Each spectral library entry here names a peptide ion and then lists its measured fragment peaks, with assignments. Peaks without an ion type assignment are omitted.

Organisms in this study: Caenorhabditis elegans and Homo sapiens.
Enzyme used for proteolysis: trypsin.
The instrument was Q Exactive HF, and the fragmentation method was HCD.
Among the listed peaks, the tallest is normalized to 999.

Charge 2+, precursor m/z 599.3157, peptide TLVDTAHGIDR
86.10;624 [L/I immonium]
110.07;149 [H immonium]
143.12;78 [int(GI-CO)]
171.11;66 [int(GI)]
175.12;250 [y1]
187.14;999 [a2]
197.13;114 [b2-H2O]
215.14;526 [b2]
385.20;54 [y7(2+)]
442.23;69 [y4-H2O]
442.72;78 [y8(2+)]
460.24;104 [y4]
492.25;130 [y9(2+)]
597.31;110 [y5]
668.36;68 [y6]
769.40;128 [y7]
884.43;230 [y8]
983.49;196 [y9]
Certainty: high, 99%

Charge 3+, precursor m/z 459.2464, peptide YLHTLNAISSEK
102.06;221 [E immonium]
110.07;504 [H immonium]
129.10;543 [y1-H2O]
130.09;414 [y1-NH3]
136.08;483 [Y immonium]
147.11;728 [y1]
158.09;81 [int(NA-CO)]
186.09;64 [int(NA)]
187.14;87 [int(TL-CO)]
197.13;64 [int(TL-H2O)]
201.12;299 [int(IS)]
215.14;71 [int(TL)]
217.08;80 [int(SE)]
239.11;101 [int(HT)]
249.16;92 [a2]
251.15;119 [int(LH)]
258.14;228 [y2-H2O]
276.16;163 [y2]
352.20;92 [int(LHT)]
363.19;211 [y3]
371.70;68 [b6(2+)]
450.22;999 [y4]
563.30;147 [y5]
610.33;63 [b5-H2O]
634.34;113 [y6]
742.39;116 [b6]
813.43;142 [b7]
Certainty: high, 99%

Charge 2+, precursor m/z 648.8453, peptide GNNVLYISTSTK
129.10;580 [y1-H2O]
130.09;390 [y1-NH3]
136.08;999 [Y immonium]
147.11;766 [y1]
155.04;142 [b2-NH3]
172.07;747 [b2]
248.16;184 [y2]
258.12;187 [a3]
269.09;351 [b3-NH3]
286.11;823 [b3]
335.19;294 [y3]
385.18;220 [b4]
436.24;284 [y4]
481.24;324 [b5-NH3]
523.27;539 [y5]
636.36;334 [y6]
799.42;470 [y7]
912.51;658 [y8]
Certainty: high, 99%

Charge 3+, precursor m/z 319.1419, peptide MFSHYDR
88.04;212 [D immonium]
104.05;630 [M immonium]
110.07;547 [H immonium]
112.09;94 [R-NH3 immonium]
120.08;886 [F immonium]
136.08;680 [Y immonium]
158.09;115 [y1-NH3]
175.12;999 [y1]
207.11;164 [int(FS-CO)]
225.10;196 [int(SH)]
235.11;141 [int(FS)]
290.15;141 [y2]
295.64;654 [y4(2+)]
330.15;54 [y5-H2O(2+)]
339.15;282 [y5(2+)]
453.21;543 [y3]
590.27;128 [y4]
677.30;89 [y5]
Certainty: high, 99%